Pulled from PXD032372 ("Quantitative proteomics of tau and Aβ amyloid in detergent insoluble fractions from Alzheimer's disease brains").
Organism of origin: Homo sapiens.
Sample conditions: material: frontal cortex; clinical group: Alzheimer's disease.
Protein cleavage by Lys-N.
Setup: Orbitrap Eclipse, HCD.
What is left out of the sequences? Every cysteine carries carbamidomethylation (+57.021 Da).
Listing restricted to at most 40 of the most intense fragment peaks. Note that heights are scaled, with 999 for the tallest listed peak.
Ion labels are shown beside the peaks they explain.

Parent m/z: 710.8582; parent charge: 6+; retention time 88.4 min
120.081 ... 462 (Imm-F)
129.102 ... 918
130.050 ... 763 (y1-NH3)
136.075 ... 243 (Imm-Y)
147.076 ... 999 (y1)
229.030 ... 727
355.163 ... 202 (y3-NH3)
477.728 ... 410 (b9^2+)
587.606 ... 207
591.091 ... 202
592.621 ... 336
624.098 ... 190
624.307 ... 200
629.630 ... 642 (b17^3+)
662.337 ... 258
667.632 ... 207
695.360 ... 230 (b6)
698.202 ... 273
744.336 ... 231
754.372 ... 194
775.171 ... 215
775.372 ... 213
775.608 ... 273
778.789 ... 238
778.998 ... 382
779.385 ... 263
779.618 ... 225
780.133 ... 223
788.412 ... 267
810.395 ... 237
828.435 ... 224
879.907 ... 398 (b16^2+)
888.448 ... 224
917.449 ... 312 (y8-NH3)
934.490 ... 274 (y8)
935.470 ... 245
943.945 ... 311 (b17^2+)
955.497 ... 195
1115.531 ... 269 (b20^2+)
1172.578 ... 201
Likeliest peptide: KACVVHGSDLKDMTSEQLDDILKYHTEIVFARTSPQQ
Confidence in the match: uncertain
Alternative assignments: none in contention